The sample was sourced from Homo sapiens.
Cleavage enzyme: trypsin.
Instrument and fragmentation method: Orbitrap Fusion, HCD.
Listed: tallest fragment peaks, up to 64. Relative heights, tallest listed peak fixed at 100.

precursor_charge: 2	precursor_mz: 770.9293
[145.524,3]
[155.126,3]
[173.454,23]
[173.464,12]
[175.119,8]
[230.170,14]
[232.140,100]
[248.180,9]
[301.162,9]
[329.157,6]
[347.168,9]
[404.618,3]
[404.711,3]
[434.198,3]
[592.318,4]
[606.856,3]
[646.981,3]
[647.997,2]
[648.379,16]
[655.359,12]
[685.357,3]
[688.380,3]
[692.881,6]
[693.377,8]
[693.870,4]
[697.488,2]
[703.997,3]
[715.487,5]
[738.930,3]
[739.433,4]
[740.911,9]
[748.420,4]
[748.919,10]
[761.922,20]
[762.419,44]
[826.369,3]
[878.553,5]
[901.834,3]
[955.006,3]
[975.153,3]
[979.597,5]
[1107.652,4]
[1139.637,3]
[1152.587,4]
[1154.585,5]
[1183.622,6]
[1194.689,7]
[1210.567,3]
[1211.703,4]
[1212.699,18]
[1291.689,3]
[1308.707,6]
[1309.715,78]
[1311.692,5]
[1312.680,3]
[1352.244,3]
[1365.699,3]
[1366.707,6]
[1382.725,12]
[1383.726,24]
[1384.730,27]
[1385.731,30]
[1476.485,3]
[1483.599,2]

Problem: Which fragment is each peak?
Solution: y1 = 175.119 | tag ion = 230.170 | y2 = 232.140 | y3-H2O = 329.157 | y3 = 347.168 | y4 = 434.198 | y8²⁺ = 592.318 | b7²⁺ = 655.359 | b2 = 715.487 | precursor-H2O²⁺ = 761.922 | precursor-NH3²⁺ = 762.419 | y7 = 826.369 | b3 = 878.553 | b4 = 979.597 | b5 = 1107.652 | y8 = 1183.622 | b6 = 1194.689 | b7 = 1309.715

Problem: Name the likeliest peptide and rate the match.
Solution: (tmt)-QK(tmt)YTQSN(deam)GR
Confidence: 99%
Runners-up: -

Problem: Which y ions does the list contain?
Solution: y1, y2, y3, y4, y7 and y8.

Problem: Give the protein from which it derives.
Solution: Proteasome subunit alpha-type 8 (PSMA8, Q8TAA3), residues 124 to 132.

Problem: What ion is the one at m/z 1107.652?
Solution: At m/z 1107.652 the ion is b5, which denotes the first 5 residues (QKYTQ), charge 1+.